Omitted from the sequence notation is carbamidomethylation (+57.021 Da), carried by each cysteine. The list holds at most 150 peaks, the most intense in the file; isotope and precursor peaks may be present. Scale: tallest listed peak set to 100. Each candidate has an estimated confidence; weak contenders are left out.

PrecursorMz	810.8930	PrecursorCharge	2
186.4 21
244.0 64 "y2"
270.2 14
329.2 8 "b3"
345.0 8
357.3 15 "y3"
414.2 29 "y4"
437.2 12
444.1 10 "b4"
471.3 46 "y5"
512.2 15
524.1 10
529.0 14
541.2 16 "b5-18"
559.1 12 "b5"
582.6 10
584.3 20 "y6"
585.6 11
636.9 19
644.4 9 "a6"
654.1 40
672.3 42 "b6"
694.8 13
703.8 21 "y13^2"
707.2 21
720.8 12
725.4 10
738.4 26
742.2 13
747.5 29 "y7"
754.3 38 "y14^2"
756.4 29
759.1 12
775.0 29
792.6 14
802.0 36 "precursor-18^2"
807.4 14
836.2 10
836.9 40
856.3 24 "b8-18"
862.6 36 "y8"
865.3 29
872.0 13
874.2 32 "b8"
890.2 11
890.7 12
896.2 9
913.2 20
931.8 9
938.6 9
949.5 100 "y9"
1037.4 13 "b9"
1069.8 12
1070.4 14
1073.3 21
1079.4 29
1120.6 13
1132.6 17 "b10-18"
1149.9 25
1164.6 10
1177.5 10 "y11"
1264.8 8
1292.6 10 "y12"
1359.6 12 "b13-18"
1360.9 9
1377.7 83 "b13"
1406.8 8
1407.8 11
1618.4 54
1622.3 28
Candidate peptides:
1. ITNDDISDYLGGLPK | confident, 99%
Elemental formula: C71H113N17O26
Error: -20.2 ppm
Intensity explained: 49%
Backbone bonds with an ion: 13 of 14
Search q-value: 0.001
Protein match: Predicted iron-sulfur cluster assembly protein (NifU like protein) (TOL2_C02610, K0NC91)
Species: Desulfobacula toluolica
Neutral mass: 1619.771 Da

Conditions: This one is from Desulfobacula toluolica Tol2. The protease used was trypsin. Data were collected on Bruker Daltonics amaZon series. Low-resolution MS/MS; allow 0.5 m/z on fragment masses.